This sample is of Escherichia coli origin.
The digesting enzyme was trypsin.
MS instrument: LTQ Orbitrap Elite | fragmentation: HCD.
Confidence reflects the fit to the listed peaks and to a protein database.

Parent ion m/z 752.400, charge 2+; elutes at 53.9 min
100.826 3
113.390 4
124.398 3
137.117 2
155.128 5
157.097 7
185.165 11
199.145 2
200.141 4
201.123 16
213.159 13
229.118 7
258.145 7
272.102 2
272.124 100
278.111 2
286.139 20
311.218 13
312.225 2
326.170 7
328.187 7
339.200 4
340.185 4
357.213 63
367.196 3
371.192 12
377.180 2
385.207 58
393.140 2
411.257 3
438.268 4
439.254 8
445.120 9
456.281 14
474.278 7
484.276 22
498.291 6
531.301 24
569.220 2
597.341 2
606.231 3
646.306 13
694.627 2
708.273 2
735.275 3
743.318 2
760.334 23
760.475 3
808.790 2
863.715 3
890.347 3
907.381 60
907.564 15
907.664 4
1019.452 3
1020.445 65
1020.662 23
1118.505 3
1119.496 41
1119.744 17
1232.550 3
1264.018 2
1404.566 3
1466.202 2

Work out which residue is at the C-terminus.
Lysine [K].

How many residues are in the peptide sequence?
It has 14 residues.

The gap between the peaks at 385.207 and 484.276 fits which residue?
With a residue mass of 99.068, valine (V) matches the gap of 99.069.

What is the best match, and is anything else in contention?
VGDIVIFNDGYGVK(+8) - 99%

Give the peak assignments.
y1 at 155.128 | y3 at 311.218 | y4 at 474.278 | y5 at 531.301 | b2 at 157.097 | b3 at 272.124 | b4 at 385.207 | b5 at 484.276 | y1-H2O at 137.117 | b4-H2O at 367.196 | a4 at 357.213 | a5 at 456.281 | GYG internal at 278.111 | GDI internal at 286.139 | DIV internal at 328.187 | GYGV internal at 377.180 | DGYG internal at 393.140 | y3 13C at 312.225

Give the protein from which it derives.
Co-chaperonin GroES (groES, P0A6G1), residues 61 to 74.

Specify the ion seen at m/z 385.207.
The peak at m/z 385.207 is assigned to b4, which represents the first 4 residues (VGDI), charge 1+.